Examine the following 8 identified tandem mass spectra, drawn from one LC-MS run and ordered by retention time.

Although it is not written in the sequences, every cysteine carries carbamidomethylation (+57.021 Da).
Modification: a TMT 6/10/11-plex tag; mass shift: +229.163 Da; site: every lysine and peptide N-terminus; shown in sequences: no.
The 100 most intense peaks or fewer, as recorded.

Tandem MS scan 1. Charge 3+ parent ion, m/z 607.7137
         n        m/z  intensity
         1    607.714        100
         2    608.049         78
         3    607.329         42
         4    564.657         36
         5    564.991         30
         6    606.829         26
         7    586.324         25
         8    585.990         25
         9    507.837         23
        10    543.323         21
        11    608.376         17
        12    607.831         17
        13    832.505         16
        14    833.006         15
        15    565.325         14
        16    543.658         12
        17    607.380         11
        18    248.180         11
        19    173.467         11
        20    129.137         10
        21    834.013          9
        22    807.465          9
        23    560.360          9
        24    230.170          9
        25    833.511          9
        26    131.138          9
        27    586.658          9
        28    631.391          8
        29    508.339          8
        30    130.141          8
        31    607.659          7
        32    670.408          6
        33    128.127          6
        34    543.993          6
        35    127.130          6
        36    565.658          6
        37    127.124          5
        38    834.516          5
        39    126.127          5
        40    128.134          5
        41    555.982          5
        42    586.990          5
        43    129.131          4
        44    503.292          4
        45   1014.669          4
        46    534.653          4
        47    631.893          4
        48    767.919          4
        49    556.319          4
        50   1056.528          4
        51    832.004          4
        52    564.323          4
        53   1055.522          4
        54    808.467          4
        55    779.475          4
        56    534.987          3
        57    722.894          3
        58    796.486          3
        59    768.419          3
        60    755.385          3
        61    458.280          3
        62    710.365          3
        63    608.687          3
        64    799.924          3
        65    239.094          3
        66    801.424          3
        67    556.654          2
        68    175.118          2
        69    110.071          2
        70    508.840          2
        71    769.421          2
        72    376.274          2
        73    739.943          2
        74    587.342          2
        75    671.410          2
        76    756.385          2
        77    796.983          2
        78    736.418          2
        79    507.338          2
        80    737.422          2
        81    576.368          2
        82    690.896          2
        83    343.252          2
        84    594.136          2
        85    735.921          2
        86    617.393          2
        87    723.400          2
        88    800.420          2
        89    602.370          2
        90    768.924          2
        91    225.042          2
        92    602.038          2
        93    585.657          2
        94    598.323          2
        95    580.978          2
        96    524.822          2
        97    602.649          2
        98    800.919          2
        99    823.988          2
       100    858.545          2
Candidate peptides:
* LQAQHPKPSK, secure, 99%
Intensity explained: 41%; Protein's organism: Chaetomium thermophilum
Fragment assignments:
* 607.714 = prec+++
* 608.049 = prec+++ isotope
* 507.837 = y(5)++
* 129.137 = reporter ion
* 807.465 = b(5)
* 560.360 = y(3)
* 230.170 = intact tag
* 131.138 = reporter ion
* 631.391 = b(7)++
* 508.339 = y(5)++ isotope
* 130.141 = reporter ion
* 670.408 = b(4)
* 128.127 = reporter ion
* 127.130 = reporter ion
* 127.124 = reporter ion
* 126.127 = reporter ion
* 128.134 = reporter ion
* 129.131 = reporter ion
* 1014.669 = y(5)
* 631.893 = b(7)++ isotope
* 808.467 = b(5) isotope
* 779.475 = a(5)
* 110.071 = imm(H)
* 508.840 = y(5)++ 2nd isotope
* 376.274 = y(1)
* 739.943 = y(9)++
* 671.410 = b(4) isotope
* 576.368 = y(6)++
* 343.252 = b(1)
* 602.370 = prec-NH3+++ isotope
* 602.038 = prec-NH3+++

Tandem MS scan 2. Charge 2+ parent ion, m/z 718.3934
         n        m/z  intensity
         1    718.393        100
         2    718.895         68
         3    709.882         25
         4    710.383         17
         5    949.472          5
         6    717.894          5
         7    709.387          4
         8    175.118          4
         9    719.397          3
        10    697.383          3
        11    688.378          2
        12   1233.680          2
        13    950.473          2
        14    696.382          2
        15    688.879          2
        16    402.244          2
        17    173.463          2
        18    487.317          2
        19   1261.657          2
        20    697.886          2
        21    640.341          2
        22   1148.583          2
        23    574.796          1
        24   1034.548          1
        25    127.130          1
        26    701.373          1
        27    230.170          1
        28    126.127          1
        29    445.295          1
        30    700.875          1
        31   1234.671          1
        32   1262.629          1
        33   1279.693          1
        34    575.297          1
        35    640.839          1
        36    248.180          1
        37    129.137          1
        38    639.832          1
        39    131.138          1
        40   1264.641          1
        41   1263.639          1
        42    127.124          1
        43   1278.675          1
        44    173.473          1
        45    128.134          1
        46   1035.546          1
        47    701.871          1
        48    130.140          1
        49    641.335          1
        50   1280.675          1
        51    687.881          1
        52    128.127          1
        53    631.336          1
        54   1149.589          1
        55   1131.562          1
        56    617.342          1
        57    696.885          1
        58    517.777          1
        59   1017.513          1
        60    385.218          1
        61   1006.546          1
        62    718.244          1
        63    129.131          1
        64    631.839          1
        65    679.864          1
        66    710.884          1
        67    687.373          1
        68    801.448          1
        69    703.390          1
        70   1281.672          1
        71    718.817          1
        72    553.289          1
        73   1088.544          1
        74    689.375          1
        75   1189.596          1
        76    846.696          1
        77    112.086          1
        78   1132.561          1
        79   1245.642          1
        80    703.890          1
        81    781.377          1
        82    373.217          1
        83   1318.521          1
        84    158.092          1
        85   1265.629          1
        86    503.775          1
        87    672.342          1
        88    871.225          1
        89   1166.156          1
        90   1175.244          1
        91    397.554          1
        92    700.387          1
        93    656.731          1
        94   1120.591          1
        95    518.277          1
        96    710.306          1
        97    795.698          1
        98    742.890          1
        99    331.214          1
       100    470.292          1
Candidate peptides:
* TRPAYSENIR, secure, 98%
Intensity explained: 85%; Protein's organism: Chaetomium thermophilum
Fragment assignments:
* 718.393 = prec++
* 718.895 = prec++ isotope
* 709.882 = prec-NH3++
* 710.383 = prec-NH3++ isotope
* 949.472 = y(8)
* 709.387 = prec-H2O++
* 175.118 = y(1)
* 719.397 = prec++ 2nd isotope
* 1233.680 = a(9)
* 950.473 = y(8) isotope
* 402.244 = y(3)
* 487.317 = b(2)
* 1261.657 = b(9)
* 1148.583 = b(8)
* 574.796 = b(8)++
* 1034.548 = b(7)
* 127.130 = reporter ion
* 230.170 = intact tag
* 126.127 = reporter ion
* 575.297 = b(8)++ isotope
* 129.137 = reporter ion
* 131.138 = reporter ion
* 127.124 = reporter ion
* 128.134 = reporter ion
* 1035.546 = b(7) isotope
* 130.140 = reporter ion
* 128.127 = reporter ion
* 631.336 = b(9)++
* 1149.589 = b(8) isotope
* 1131.562 = b(8)-NH3
* 517.777 = b(7)++
* 1017.513 = b(7)-NH3
* 385.218 = y(3)-NH3
* 1006.546 = a(7)
* 129.131 = reporter ion
* 631.839 = b(9)++ isotope
* 710.884 = prec-NH3++ 2nd isotope
* 801.448 = b(5)-NH3
* 553.289 = y(9)++
* 1088.544 = y(9)-NH3
* 112.086 = imm(R-NH3)
* 1132.561 = b(8)-NH3 isotope
* 781.377 = y(6)
* 158.092 = y(1)-NH3
* 1120.591 = a(8)
* 518.277 = b(7)++ isotope
* 331.214 = b(1)
* 470.292 = b(2)-NH3

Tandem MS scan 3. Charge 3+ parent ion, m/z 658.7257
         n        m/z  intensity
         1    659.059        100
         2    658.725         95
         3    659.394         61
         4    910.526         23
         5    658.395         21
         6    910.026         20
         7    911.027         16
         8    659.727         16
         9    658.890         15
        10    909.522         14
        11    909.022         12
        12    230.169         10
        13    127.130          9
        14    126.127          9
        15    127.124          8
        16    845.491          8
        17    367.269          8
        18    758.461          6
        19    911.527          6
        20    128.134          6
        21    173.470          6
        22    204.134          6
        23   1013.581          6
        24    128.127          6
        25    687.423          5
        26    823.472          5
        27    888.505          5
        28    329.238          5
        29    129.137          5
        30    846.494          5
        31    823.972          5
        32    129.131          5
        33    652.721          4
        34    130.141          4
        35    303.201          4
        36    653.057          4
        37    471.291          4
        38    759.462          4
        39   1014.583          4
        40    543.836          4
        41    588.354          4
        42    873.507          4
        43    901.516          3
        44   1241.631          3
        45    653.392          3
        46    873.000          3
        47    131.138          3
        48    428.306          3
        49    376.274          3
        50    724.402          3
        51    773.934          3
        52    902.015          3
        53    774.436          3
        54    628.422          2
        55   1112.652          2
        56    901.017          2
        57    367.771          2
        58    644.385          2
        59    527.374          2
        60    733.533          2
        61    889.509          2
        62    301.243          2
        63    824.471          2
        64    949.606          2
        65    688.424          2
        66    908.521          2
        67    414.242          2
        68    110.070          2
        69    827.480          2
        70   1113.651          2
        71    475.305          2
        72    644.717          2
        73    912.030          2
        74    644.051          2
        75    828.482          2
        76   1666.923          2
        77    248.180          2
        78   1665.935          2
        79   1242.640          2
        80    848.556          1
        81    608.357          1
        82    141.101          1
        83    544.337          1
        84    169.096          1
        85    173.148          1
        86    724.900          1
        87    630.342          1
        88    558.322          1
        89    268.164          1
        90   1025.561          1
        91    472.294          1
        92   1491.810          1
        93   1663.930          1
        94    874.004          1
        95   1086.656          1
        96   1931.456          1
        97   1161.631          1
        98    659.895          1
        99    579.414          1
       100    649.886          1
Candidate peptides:
* VVVTMEHTDKK, secure, 99%
Intensity explained: 63%; Protein's organism: Chaetomium thermophilum
Fragment assignments:
* 659.059 = prec+++ isotope
* 658.725 = prec+++
* 659.394 = prec+++ 2nd isotope
* 659.727 = prec+++ 3rd isotope
* 230.169 = intact tag
* 127.130 = reporter ion
* 126.127 = reporter ion
* 127.124 = reporter ion
* 367.269 = y(2)++
* 128.134 = reporter ion
* 128.127 = reporter ion
* 823.472 = y(10)++
* 888.505 = b(6)
* 329.238 = b(1)
* 129.137 = reporter ion
* 823.972 = y(10)++ isotope
* 129.131 = reporter ion
* 652.721 = prec-H2O+++
* 130.141 = reporter ion
* 653.057 = prec-H2O+++ isotope
* 543.836 = y(5)++
* 1241.631 = b(9)
* 653.392 = prec-H2O+++ 2nd isotope
* 131.138 = reporter ion
* 428.306 = b(2)
* 376.274 = y(1)
* 724.402 = y(8)++
* 773.934 = y(9)++
* 774.436 = y(9)++ isotope
* 628.422 = b(4)
* 367.771 = y(2)++ isotope
* 527.374 = b(3)
* 733.533 = y(2)
* 889.509 = b(6) isotope
* 301.243 = a(1)
* 824.471 = y(10)++ 2nd isotope
* 949.606 = y(4)
* 110.070 = imm(H)
* 475.305 = y(4)++
* 1242.640 = b(9) isotope
* 848.556 = y(3)
* 608.357 = y(6)++
* 544.337 = y(5)++ isotope
* 724.900 = y(8)++ isotope
* 1025.561 = b(7)
* 1086.656 = y(5)

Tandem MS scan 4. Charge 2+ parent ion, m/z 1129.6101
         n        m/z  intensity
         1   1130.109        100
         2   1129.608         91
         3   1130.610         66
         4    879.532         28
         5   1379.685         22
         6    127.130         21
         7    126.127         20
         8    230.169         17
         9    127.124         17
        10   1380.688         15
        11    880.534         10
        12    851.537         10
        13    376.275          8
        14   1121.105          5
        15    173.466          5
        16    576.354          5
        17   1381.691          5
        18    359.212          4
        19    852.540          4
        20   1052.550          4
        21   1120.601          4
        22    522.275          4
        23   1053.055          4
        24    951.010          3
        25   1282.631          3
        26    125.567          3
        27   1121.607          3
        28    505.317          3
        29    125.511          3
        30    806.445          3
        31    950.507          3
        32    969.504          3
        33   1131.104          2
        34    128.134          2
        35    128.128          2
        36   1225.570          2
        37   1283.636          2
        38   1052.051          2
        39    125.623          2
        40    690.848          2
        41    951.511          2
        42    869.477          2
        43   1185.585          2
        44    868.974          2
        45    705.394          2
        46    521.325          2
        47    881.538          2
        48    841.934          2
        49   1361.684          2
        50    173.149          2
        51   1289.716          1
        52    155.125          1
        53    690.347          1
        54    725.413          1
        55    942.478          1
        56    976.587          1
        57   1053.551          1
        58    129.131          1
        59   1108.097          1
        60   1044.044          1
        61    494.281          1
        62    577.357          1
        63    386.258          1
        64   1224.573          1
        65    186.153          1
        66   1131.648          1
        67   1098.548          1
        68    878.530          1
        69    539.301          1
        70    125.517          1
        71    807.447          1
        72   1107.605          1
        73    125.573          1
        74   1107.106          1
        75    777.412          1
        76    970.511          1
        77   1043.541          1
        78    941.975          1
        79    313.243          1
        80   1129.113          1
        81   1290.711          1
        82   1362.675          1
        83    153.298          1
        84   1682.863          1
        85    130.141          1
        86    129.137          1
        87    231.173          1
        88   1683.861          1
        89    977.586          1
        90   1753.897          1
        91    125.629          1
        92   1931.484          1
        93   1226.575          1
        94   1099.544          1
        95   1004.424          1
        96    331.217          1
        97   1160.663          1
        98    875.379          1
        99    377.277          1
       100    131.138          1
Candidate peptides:
* EYKPPSEYTEAEK, secure, 99%
Intensity explained: 91%; Protein's organism: Chaetomium thermophilum
Fragment assignments:
* 1130.109 = prec++ isotope
* 1129.608 = prec++
* 1130.610 = prec++ 2nd isotope
* 879.532 = b(3)
* 1379.685 = y(10)
* 127.130 = reporter ion
* 126.127 = reporter ion
* 230.169 = intact tag
* 127.124 = reporter ion
* 1380.688 = y(10) isotope
* 880.534 = b(3) isotope
* 851.537 = a(3)
* 376.275 = y(1)
* 1121.105 = prec-H2O++ isotope
* 576.354 = y(3)
* 1381.691 = y(10) 2nd isotope
* 359.212 = b(1)
* 852.540 = a(3) isotope
* 1120.601 = prec-H2O++
* 522.275 = b(2)
* 951.010 = y(12)++ isotope
* 1282.631 = y(9)
* 1121.607 = prec-H2O++ 2nd isotope
* 505.317 = y(2)
* 806.445 = y(5)
* 950.507 = y(12)++
* 969.504 = y(6)
* 1131.104 = prec++ 3rd isotope
* 128.134 = reporter ion
* 128.128 = reporter ion
* 1283.636 = y(9) isotope
* 690.848 = y(10)++ isotope
* 951.511 = y(12)++ 2nd isotope
* 869.477 = y(11)++ isotope
* 1185.585 = y(8)
* 868.974 = y(11)++
* 705.394 = y(4)
* 521.325 = internal YK
* 881.538 = b(3) 2nd isotope
* 841.934 = b(10)++
* 1361.684 = y(10)-H2O
* 1289.716 = b(7)
* 690.347 = y(10)++
* 942.478 = b(12)++ isotope
* 976.587 = b(4)
* 129.131 = reporter ion
* 494.281 = a(2)
* 577.357 = y(3) isotope
* 1098.548 = y(7)
* 807.447 = y(5) isotope
* 777.412 = b(9)++
* 970.511 = y(6) isotope
* 941.975 = b(12)++
* 1290.711 = b(7) isotope
* 1682.863 = b(10)
* 130.141 = reporter ion
* 129.137 = reporter ion
* 231.173 = intact tag isotope
* 1683.861 = b(10) isotope
* 977.586 = b(4) isotope
* 1753.897 = b(11)
* 1099.544 = y(7) isotope
* 331.217 = a(1)
* 1160.663 = b(6)
* 377.277 = y(1) isotope
* 131.138 = reporter ion

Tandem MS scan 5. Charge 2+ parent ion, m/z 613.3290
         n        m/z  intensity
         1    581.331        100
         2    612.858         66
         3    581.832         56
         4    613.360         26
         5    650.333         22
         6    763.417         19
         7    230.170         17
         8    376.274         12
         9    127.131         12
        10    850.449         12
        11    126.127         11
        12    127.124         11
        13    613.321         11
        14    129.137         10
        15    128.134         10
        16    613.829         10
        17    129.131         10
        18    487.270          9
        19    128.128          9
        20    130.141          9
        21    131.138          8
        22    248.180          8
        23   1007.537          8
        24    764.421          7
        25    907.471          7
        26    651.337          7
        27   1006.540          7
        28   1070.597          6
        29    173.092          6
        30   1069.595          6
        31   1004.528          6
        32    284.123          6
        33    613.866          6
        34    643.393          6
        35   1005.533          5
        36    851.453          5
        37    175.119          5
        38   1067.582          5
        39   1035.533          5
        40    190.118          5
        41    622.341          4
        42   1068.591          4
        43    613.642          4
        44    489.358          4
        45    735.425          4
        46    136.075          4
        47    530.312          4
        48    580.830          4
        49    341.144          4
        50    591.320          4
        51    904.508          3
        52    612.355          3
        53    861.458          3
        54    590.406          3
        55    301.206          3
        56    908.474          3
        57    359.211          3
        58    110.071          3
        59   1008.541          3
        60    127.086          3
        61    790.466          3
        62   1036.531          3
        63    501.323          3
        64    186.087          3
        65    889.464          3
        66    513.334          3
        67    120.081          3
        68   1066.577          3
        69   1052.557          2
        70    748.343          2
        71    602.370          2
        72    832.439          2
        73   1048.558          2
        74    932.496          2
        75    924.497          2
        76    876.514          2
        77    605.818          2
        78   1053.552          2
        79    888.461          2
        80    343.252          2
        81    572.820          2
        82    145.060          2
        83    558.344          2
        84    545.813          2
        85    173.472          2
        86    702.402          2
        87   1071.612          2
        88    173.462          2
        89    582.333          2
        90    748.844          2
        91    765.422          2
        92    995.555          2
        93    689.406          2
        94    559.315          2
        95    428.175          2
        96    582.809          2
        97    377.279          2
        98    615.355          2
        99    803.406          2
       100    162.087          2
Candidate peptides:
* ATQIFNM(+15.99)R, probable, 90%
Intensity explained: 41%; Protein's organism: Chaetomium thermophilum
Fragment assignments:
* 581.331 = prec-CH4SO++
* 581.832 = prec-CH4SO++ isotope
* 230.170 = intact tag
* 127.131 = reporter ion
* 126.127 = reporter ion
* 127.124 = reporter ion
* 129.137 = reporter ion
* 128.134 = reporter ion
* 129.131 = reporter ion
* 128.128 = reporter ion
* 130.141 = reporter ion
* 131.138 = reporter ion
* 643.393 = b(4)
* 175.119 = y(1)
* 530.312 = b(3)
* 904.508 = b(6)
* 861.458 = y(7)-CH4SO
* 301.206 = b(1)
* 790.466 = b(5)
* 120.081 = imm(F)
* 876.514 = a(6)
* 582.333 = prec-CH4SO++ 2nd isotope

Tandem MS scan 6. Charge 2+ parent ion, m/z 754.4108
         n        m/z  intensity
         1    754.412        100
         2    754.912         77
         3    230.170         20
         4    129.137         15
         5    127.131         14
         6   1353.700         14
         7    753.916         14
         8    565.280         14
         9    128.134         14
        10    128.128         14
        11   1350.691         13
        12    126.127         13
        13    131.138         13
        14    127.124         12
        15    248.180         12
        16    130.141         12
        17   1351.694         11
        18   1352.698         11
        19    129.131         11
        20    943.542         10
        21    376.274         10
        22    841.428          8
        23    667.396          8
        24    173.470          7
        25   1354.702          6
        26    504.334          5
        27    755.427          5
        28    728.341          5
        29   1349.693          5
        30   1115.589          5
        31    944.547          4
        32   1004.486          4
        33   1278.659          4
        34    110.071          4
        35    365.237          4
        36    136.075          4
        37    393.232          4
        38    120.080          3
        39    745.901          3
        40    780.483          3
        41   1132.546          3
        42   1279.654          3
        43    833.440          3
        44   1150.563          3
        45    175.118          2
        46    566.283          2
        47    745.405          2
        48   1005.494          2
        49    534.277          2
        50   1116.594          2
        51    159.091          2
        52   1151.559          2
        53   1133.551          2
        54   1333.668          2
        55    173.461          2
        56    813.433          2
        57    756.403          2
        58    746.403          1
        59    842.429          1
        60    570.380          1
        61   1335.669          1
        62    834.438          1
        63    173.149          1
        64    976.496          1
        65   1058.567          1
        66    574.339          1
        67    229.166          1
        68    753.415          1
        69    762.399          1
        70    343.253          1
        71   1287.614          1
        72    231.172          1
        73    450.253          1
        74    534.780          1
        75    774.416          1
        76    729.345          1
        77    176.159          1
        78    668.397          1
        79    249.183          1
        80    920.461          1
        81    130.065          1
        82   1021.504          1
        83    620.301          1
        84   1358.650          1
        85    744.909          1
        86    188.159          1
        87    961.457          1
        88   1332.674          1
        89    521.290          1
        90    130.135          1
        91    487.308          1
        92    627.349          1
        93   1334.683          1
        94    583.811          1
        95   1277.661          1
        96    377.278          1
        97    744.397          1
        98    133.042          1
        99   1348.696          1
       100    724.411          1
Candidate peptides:
* YGDYLYQK, secure, 99%
Intensity explained: 72%; Protein's organism: Chaetomium thermophilum
Fragment assignments:
* 754.412 = prec++
* 754.912 = prec++ isotope
* 230.170 = intact tag
* 129.137 = reporter ion
* 127.131 = reporter ion
* 565.280 = b(3)
* 128.134 = reporter ion
* 128.128 = reporter ion
* 126.127 = reporter ion
* 131.138 = reporter ion
* 127.124 = reporter ion
* 130.141 = reporter ion
* 129.131 = reporter ion
* 943.542 = y(5)
* 376.274 = y(1)
* 841.428 = b(5)
* 667.396 = y(3)
* 504.334 = y(2)
* 728.341 = b(4)
* 1115.589 = y(7)
* 944.547 = y(5) isotope
* 1004.486 = b(6)
* 365.237 = a(1)
* 136.075 = imm(Y)
* 393.232 = b(1)
* 745.901 = prec-NH3++
* 780.483 = y(4)
* 1132.546 = b(7)
* 566.283 = b(3) isotope
* 745.405 = prec-H2O++
* 1005.494 = b(6) isotope
* 1116.594 = y(7) isotope
* 1133.551 = b(7) isotope
* 813.433 = a(5)
* 746.403 = prec-NH3++ isotope
* 842.429 = b(5) isotope
* 976.496 = a(6)
* 1058.567 = y(6)
* 231.172 = intact tag isotope
* 450.253 = b(2)
* 729.345 = b(4) isotope
* 668.397 = y(3) isotope
* 130.135 = reporter ion
* 487.308 = y(2)-NH3
* 377.278 = y(1) isotope

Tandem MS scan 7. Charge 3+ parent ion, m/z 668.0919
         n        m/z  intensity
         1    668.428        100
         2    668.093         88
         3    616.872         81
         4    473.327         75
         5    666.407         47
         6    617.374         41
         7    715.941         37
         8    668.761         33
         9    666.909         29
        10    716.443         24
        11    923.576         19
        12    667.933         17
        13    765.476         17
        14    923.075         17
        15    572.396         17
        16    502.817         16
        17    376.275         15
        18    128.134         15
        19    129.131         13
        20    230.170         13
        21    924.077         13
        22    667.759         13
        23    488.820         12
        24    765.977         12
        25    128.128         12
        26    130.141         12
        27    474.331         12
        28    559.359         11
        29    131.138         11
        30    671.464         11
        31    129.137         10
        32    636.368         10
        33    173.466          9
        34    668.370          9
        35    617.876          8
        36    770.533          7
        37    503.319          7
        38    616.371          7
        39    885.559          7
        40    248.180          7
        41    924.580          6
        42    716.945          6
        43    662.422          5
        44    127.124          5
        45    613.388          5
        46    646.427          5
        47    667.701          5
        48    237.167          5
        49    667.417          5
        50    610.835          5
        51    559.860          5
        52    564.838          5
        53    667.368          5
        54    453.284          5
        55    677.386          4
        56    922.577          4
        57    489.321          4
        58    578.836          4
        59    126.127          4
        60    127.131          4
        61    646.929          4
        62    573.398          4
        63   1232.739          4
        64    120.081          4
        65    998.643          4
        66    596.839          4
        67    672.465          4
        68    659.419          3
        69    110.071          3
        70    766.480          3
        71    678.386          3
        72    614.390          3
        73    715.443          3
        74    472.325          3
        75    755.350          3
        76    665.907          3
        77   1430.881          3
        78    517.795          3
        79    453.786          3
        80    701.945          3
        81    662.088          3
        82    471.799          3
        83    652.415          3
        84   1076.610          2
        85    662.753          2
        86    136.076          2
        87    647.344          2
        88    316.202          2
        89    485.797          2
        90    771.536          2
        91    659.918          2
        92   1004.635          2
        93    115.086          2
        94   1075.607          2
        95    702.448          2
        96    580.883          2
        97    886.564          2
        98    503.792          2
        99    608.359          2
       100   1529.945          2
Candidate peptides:
* FKNGVLDVVVPK, secure, 99%
Intensity explained: 77%; Protein's organism: Chaetomium thermophilum
Fragment assignments:
* 668.428 = prec+++ isotope
* 668.093 = prec+++
* 616.872 = b(7)++
* 473.327 = y(2)
* 666.407 = b(8)++
* 617.374 = b(7)++ isotope
* 715.941 = b(9)++
* 668.761 = prec+++ 2nd isotope
* 666.909 = b(8)++ isotope
* 716.443 = b(9)++ isotope
* 765.476 = b(10)++
* 572.396 = y(3)
* 502.817 = b(5)++
* 376.275 = y(1)
* 128.134 = reporter ion
* 129.131 = reporter ion
* 230.170 = intact tag
* 765.977 = b(10)++ isotope
* 128.128 = reporter ion
* 130.141 = reporter ion
* 474.331 = y(2) isotope
* 559.359 = b(6)++
* 131.138 = reporter ion
* 671.464 = y(4)
* 129.137 = reporter ion
* 617.876 = b(7)++ 2nd isotope
* 770.533 = y(5)
* 503.319 = b(5)++ isotope
* 885.559 = y(6)
* 716.945 = b(9)++ 2nd isotope
* 662.422 = prec-NH3+++
* 127.124 = reporter ion
* 237.167 = y(2)++
* 559.860 = b(6)++ isotope
* 453.284 = b(4)++
* 126.127 = reporter ion
* 127.131 = reporter ion
* 573.398 = y(3) isotope
* 1232.739 = b(7)
* 120.081 = imm(F)
* 998.643 = y(7)
* 672.465 = y(4) isotope
* 766.480 = b(10)++ 2nd isotope
* 1430.881 = b(9)
* 453.786 = b(4)++ isotope
* 662.088 = prec-H2O+++
* 662.753 = prec-NH3+++ isotope
* 771.536 = y(5) isotope
* 1004.635 = b(5)
* 886.564 = y(6) isotope
* 608.359 = b(7)-NH3++
* 1529.945 = b(10)

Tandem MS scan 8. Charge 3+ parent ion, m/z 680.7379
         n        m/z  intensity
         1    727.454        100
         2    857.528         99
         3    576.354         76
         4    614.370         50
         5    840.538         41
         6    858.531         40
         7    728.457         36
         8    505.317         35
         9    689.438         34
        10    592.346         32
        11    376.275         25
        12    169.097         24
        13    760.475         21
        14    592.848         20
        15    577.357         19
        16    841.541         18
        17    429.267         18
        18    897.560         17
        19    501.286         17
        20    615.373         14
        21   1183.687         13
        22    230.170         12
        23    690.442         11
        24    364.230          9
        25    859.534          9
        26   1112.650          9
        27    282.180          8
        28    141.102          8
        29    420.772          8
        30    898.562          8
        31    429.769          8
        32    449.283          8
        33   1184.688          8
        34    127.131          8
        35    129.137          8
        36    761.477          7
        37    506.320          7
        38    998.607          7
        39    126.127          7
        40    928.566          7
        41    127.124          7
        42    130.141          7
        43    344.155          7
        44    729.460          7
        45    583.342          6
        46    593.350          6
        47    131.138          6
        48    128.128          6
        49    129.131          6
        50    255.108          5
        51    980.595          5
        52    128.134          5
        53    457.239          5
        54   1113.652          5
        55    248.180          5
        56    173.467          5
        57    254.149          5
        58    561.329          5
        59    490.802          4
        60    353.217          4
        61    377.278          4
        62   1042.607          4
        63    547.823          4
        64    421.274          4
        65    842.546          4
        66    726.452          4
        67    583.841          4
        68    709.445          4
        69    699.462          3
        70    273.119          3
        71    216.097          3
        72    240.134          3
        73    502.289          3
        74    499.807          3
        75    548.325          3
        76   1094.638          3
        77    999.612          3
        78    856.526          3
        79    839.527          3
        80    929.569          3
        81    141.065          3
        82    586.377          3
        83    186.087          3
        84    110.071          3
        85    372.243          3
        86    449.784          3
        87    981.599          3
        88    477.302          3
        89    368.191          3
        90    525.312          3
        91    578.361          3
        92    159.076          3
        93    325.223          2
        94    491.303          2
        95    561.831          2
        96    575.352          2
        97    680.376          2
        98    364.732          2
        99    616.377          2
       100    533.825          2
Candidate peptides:
* AAELLLGTNAPAIAEK, secure, 99%
Intensity explained: 85%; Protein's organism: Chaetomium thermophilum
Fragment assignments:
* 727.454 = b(5)
* 857.528 = y(6)
* 576.354 = y(3)
* 614.370 = b(4)
* 840.538 = b(6)
* 858.531 = y(6) isotope
* 728.457 = b(5) isotope
* 505.317 = y(2)
* 689.438 = y(4)
* 376.275 = y(1)
* 169.097 = internal AP
* 760.475 = y(5)
* 577.357 = y(3) isotope
* 841.541 = b(6) isotope
* 429.267 = y(6)++
* 897.560 = b(7)
* 501.286 = b(3)
* 615.373 = b(4) isotope
* 1183.687 = b(10)
* 230.170 = intact tag
* 690.442 = y(4) isotope
* 859.534 = y(6) 2nd isotope
* 1112.650 = b(9)
* 282.180 = internal PAI
* 141.102 = internal AP-CO
* 898.562 = b(7) isotope
* 429.769 = y(6)++ isotope
* 1184.688 = b(10) isotope
* 127.131 = reporter ion
* 129.137 = reporter ion
* 761.477 = y(5) isotope
* 506.320 = y(2) isotope
* 998.607 = b(8)
* 126.127 = reporter ion
* 928.566 = y(7)
* 127.124 = reporter ion
* 130.141 = reporter ion
* 344.155 = internal GTNA
* 729.460 = b(5) 2nd isotope
* 131.138 = reporter ion
* 128.128 = reporter ion
* 129.131 = reporter ion
* 255.108 = internal GTN-H2O
* 980.595 = b(8)-H2O
* 128.134 = reporter ion
* 1113.652 = b(9) isotope
* 353.217 = internal APAI
* 377.278 = y(1) isotope
* 1042.607 = y(8)
* 842.546 = b(6) 2nd isotope
* 709.445 = b(5)-H2O
* 699.462 = a(5)
* 273.119 = internal GTN
* 216.097 = internal TN
* 240.134 = internal APA
* 502.289 = b(3) isotope
* 1094.638 = b(9)-H2O
* 999.612 = b(8) isotope
* 929.569 = y(7) isotope
* 141.065 = internal GT-H2O
* 586.377 = a(4)
* 186.087 = internal NA
* 372.243 = b(2)
* 981.599 = b(8)-H2O isotope
* 578.361 = y(3) 2nd isotope
* 159.076 = internal GT
* 616.377 = b(4) 2nd isotope

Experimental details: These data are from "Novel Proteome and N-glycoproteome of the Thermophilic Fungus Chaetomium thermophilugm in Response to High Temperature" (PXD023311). The sample analysed here came from Thermochaetoides thermophila. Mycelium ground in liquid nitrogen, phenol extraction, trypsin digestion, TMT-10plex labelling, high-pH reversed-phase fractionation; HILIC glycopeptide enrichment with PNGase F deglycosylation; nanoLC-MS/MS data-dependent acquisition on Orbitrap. Recorded for this sample: strain: CGMCC 3.17990; material: mycelium; medium: CCM medium; time: 3 days growth; temperature: 30, 50 and 55 °C mixed in one TMT set; fraction: 8. Protease for the digest: trypsin. How were the spectra acquired? On Q Exactive Plus, using HCD.